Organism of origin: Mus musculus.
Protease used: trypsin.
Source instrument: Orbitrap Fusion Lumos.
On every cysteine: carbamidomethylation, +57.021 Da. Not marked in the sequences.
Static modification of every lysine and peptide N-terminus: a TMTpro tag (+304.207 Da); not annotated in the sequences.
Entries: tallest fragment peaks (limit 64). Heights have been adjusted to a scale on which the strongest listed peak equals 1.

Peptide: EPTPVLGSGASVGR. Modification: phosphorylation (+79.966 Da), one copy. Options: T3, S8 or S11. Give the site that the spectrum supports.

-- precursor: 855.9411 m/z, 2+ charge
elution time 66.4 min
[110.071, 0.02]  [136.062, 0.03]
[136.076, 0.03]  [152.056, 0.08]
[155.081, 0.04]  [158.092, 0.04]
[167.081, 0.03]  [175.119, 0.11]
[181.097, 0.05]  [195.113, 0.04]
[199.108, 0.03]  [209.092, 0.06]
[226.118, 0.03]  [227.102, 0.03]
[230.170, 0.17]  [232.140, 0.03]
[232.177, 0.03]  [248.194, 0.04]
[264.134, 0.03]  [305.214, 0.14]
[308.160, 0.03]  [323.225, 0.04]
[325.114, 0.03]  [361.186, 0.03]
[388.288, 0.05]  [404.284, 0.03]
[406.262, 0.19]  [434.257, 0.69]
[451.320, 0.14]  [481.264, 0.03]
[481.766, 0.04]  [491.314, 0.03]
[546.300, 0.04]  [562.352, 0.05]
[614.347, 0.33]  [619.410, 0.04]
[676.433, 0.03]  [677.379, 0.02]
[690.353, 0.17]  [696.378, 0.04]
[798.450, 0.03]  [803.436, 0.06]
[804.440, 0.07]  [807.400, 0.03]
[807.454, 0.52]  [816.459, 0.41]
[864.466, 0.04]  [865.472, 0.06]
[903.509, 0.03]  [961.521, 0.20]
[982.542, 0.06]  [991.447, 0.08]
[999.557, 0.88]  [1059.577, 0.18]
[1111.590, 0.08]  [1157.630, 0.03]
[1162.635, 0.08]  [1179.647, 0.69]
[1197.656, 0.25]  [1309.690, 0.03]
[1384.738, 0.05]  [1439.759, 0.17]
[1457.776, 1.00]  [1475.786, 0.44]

The site is T3, and the peptide is written EPT[+79.9663]PVLGSGASVGR. A modification at T3 accounts for y8 at 690.353, y9 at 803.436 and y11 at 999.557, whereas one at S8 does not. The modification must be on T3, not on S11, to fit y8 at 690.353, y9 at 803.436 and y11 at 999.557.

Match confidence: 99%
Peak assignments: y1-NH3 (158.092), y1 (175.119), y2 (232.140), cleaved tag (305.214), y7-H2O(2+) (308.160), a1 (406.262), b1 (434.257), y6 (546.300), b3-H3PO4 (614.347), y8 (690.353), y9 (803.436), y11 (999.557), y13-H3PO4 (1179.647)